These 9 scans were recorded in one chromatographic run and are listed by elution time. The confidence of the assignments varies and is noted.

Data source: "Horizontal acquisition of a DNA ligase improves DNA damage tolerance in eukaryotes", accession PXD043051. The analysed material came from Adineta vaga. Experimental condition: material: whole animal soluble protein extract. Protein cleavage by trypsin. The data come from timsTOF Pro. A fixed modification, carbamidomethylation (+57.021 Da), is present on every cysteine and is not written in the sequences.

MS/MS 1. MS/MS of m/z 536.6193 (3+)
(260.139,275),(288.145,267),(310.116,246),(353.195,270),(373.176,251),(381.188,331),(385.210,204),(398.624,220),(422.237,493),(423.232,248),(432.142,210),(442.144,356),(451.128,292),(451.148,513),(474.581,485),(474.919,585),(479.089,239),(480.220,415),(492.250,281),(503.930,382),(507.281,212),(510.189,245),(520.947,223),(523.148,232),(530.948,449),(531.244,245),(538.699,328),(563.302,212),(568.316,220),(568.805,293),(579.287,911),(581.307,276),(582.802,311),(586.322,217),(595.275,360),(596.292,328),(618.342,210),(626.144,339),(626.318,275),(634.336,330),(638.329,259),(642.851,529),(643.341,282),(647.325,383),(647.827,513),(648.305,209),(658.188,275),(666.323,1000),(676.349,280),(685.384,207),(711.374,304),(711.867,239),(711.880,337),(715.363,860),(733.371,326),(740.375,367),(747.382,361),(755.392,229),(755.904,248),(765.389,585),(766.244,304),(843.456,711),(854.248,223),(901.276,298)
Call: VSHGVDAVKDKVD[Dehydrated]EK
Confidence in the match: very low
Runners-up: VSHGVDAVKDKVDE[Dehydrated]K (very low); VSHGVDAVKD[Dehydrated]KVDEK (very low)
Neutral mass: 1606.836 Da
Interpreted peaks for the first candidate: 666.323 b7 | 715.363 y6 | 843.456 y7 | 474.919 y13³⁺+i | 765.389 b8 | 642.851 y12²⁺ | 422.237 y7²⁺ | 474.581 y13³⁺ | 530.948 precursor-NH3³⁺ | 747.382 b8-H2O | 595.275 b6 | 711.880 y13²⁺+i | 381.188 b4 | 634.336 y12-NH3²⁺ | 711.374 y13²⁺ | 568.805 b11²⁺ | 353.195 a4 | 638.329 a7 | 373.176 y3 | 507.281 y9²⁺ | 618.342 b12²⁺ | 648.305 b7-H2O | 385.210 int. VDAV

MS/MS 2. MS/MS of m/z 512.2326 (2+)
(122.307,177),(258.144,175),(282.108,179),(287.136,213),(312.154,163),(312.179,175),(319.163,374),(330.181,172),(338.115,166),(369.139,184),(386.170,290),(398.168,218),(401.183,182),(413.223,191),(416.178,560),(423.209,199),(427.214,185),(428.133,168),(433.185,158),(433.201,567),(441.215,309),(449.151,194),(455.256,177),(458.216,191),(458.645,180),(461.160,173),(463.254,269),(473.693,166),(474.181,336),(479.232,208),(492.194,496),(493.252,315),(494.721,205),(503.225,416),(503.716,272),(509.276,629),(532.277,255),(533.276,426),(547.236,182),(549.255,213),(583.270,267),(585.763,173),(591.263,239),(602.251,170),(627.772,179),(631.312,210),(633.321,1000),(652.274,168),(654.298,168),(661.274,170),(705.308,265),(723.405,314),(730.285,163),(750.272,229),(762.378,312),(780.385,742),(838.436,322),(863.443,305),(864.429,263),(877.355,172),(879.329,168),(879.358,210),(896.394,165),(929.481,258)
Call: CT[Dehydrated]FTVNGDK
Confidence in the match: fairly high
Elemental formula: C43H66N12O15S
Neutral mass: 1022.451 Da
Interpreted peaks: 633.321 y6 | 780.385 y7 | 433.201 y4 | 416.178 y4-NH3 | 492.194 b4 | 503.225 precursor-H2O²⁺ | 319.163 y3 | 474.181 b4-H2O | 762.378 y7-H2O | 863.443 y8 | 386.170 int. VNGD | 503.716 precursor-NH3²⁺ | 705.308 b6 | 532.277 y5 | 591.263 b5 | 423.209 y8-H2O²⁺ | 877.355 b8

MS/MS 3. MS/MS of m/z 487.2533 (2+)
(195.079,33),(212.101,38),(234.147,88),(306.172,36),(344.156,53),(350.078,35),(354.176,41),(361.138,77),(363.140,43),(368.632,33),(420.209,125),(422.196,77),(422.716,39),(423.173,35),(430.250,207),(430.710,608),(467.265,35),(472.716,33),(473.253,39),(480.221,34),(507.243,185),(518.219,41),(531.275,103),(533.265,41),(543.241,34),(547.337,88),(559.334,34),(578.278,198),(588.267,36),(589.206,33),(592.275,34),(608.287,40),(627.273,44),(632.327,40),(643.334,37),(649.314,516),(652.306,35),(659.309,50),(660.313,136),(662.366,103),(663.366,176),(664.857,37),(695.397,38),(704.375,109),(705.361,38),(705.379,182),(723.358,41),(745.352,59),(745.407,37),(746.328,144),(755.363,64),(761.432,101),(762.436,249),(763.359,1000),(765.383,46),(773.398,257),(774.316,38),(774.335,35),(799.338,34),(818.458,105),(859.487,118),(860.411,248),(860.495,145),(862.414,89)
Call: LPNAASGESK
Confidence in the match: high
Elemental formula: C40H68N12O16
Neutral mass: 972.492 Da
Interpreted peaks: 763.359 y8 | 430.710 y9²⁺ | 649.314 y7 | 860.411 y9 | 578.278 y6 | 507.243 y5 | 746.328 y8-NH3 | 420.209 y4 | 234.147 y2 | 422.196 y9-NH3²⁺ | 361.138 int. SGES | 745.352 y8-H2O | 344.156 int. NAAS | 354.176 int. PNAA | 467.265 b5

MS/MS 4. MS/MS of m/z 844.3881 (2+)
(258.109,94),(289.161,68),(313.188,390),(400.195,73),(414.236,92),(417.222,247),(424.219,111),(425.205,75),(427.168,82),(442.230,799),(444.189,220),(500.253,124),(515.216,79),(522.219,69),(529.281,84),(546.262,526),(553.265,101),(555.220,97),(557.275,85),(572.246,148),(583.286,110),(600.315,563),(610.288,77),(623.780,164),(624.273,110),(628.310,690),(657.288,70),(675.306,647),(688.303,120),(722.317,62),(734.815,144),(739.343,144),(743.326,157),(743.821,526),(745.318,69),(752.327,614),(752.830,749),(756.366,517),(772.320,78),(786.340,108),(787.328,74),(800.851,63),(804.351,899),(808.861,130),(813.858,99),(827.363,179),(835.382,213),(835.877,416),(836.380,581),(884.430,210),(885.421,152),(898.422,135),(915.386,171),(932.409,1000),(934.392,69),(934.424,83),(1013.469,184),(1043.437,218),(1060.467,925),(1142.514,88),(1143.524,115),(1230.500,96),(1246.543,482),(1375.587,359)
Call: ALQEWQQEQ[Deamidated]EQNR
Confidence in the match: high
Elemental formula: C70H106N22O27
Neutral mass: 1686.762 Da
Interpreted peaks: 932.409 y7 | 1060.467 y8 | 804.351 y6 | 442.230 b4 | 752.830 y11²⁺+i | 628.310 b5 | 675.306 y5 | 752.327 y11²⁺ | 836.380 precursor-NH3²⁺+i | 600.315 a5 | 546.262 y4 | 743.821 y11-NH3²⁺ | 756.366 b6 | 1246.543 y9 | 835.877 precursor-NH3²⁺ | 313.188 b3 | 1375.587 y10 | 417.222 y3 | 444.189 int. QEW | 1043.437 y8-NH3 | 835.382 precursor-H2O²⁺ | 884.430 b7 | 1013.469 b8 | 915.386 y7-NH3 | 623.780 y9²⁺ | 743.326 y11-H2O²⁺ | 572.246 int. QEWQ | 739.343 b6-NH3 | 808.861 y12²⁺ | 688.303 y10²⁺ | 1143.524 b9+i | 424.219 b4-H2O | 786.340 y6-H2O | 258.109 int. QE | 414.236 a4 | 1142.514 b9 | 557.275 int. LQEW | 425.205 b4-NH3 | 787.328 y6-NH3 | 400.195 y3-NH3 | 657.288 y5-H2O | 522.219 y8-NH3²⁺ | 289.161 y2

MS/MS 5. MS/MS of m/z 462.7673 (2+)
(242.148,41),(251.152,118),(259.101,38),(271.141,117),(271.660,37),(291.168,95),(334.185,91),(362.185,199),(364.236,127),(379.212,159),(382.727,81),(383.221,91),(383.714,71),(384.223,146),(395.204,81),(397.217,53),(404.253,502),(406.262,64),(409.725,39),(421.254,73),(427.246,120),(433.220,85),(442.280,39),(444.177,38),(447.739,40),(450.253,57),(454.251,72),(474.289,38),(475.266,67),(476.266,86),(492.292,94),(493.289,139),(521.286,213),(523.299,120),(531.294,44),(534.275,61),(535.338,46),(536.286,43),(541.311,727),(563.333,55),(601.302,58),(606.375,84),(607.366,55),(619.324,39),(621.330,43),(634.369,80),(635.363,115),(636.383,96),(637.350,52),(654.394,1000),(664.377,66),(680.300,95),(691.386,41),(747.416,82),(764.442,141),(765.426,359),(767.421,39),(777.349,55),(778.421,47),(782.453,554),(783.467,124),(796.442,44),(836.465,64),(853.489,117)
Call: AAQLHIGSK
Confidence in the match: high
Elemental formula: C40H69N13O12
Neutral mass: 923.520 Da
Interpreted peaks: 654.394 y6 | 541.311 y5 | 782.453 y7 | 404.253 y4 | 765.426 y7-NH3 | 521.286 b5 | 379.212 int. QLH | 384.223 b4 | 764.442 y7-H2O | 493.289 a5 | 364.236 int. LHI | 427.246 y8²⁺ | 523.299 y5-H2O | 251.152 int. LH | 271.141 b3 | 853.489 y8 | 636.383 y6-H2O | 291.168 y3 | 492.292 int. QLHI | 383.221 y7-NH3²⁺ | 606.375 a6 | 395.204 int. HIGS | 382.727 y7-H2O²⁺ | 634.369 b6 | 421.254 int. LHIG | 454.251 precursor-NH3²⁺ | 836.465 y8-NH3 | 778.421 b8 | 242.148 int. QL | 691.386 b7

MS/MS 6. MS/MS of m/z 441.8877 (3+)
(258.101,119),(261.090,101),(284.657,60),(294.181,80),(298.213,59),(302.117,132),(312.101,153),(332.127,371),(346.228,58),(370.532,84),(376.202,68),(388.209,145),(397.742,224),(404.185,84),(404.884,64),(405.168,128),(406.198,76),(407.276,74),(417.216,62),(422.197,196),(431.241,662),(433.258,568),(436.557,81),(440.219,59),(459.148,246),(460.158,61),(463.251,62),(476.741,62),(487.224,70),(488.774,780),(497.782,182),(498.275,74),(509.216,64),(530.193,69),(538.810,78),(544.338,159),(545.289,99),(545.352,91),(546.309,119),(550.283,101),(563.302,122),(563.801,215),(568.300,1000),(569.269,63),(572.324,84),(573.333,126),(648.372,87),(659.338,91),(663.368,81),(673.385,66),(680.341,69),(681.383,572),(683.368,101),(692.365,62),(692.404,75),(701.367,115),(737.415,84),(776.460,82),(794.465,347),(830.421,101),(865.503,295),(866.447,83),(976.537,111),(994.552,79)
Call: [Glu->pyro-Glu]-ESMEALIHHFK
Confidence in the match: medium
Neutral mass: 1322.641 Da
Interpreted peaks: 568.300 y4 | 488.774 y8-H2O²⁺ | 431.241 y3 | 681.383 y5 | 433.258 y7²⁺ | 332.127 int. MEA | 794.465 y6 | 865.503 y7 | 459.148 b4 | 397.742 y6²⁺ | 422.197 int. HHF | 497.782 y8²⁺ | 312.101 b3-H2O | 388.209 int. IHH | 302.117 a3 | 563.302 y9²⁺ | 976.537 y8-H2O | 261.090 int. ME | 294.181 y2 | 994.552 y8 | 530.193 b5 | 284.657 y4²⁺ | 298.213 int. ALI

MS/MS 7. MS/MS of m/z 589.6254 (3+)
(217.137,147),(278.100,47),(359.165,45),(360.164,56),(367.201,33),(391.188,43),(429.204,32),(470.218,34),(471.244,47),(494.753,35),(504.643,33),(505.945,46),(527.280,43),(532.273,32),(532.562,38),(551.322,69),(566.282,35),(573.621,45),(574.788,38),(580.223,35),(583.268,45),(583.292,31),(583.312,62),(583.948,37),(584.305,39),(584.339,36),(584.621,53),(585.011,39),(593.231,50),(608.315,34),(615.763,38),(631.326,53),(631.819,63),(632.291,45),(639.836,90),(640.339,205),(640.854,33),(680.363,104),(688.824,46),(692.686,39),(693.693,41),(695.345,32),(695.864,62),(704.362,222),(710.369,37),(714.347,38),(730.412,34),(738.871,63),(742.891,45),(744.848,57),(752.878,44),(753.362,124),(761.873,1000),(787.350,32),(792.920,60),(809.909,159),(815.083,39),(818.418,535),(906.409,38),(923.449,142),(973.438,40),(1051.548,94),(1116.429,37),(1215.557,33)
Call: MLN[Deamidated]EINKNEEQYIK
Confidence in the match: high
Elemental formula: C76H123N19O27S
Neutral mass: 1765.854 Da
Interpreted peaks: 761.873 y12²⁺ | 818.418 y13²⁺ | 704.362 y11²⁺ | 809.909 y13-NH3²⁺ | 217.137 a2 | 923.449 y7 | 753.362 y12-NH3²⁺ | 680.363 y5 | 1051.548 y8 | 639.836 y10²⁺ | 551.322 y4 | 360.164 b3 | 631.326 y10-NH3²⁺ | 471.244 int. LN[Deamidated]EI | 752.878 y12-H2O²⁺ | 574.788 y9-NH3²⁺ | 906.409 y7-NH3 | 583.948 precursor-NH3³⁺ | 695.345 y11-H2O²⁺ | 583.292 y9²⁺

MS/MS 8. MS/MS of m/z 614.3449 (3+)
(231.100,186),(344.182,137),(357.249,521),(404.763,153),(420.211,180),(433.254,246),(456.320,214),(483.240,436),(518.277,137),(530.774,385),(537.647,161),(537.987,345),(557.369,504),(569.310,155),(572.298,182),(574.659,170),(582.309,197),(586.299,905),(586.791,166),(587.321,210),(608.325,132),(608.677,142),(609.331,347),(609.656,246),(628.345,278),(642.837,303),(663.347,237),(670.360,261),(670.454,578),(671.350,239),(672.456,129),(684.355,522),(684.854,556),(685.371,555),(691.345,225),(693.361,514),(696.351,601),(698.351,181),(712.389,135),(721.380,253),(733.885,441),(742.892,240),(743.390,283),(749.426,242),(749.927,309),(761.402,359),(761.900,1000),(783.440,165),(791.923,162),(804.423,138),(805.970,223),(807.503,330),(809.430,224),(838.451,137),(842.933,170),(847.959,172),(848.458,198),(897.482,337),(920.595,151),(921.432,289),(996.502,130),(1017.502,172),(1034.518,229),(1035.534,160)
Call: no peptide assigned
Neutral mass: 1840.013 Da

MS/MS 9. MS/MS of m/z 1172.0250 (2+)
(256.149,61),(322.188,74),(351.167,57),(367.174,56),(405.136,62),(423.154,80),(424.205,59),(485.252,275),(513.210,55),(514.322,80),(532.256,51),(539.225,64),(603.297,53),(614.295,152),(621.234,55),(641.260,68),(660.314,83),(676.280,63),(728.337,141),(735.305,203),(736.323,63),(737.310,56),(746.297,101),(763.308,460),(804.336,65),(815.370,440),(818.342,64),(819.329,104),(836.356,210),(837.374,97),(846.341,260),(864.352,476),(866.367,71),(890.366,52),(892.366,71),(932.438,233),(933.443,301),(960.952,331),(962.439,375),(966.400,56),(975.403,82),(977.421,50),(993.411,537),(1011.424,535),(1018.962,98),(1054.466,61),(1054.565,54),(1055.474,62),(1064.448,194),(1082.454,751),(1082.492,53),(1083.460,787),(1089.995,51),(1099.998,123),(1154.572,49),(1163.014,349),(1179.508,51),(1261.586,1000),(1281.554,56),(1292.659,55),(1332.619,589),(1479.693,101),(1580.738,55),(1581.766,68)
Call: no confident match
Neutral mass: 2342.035 Da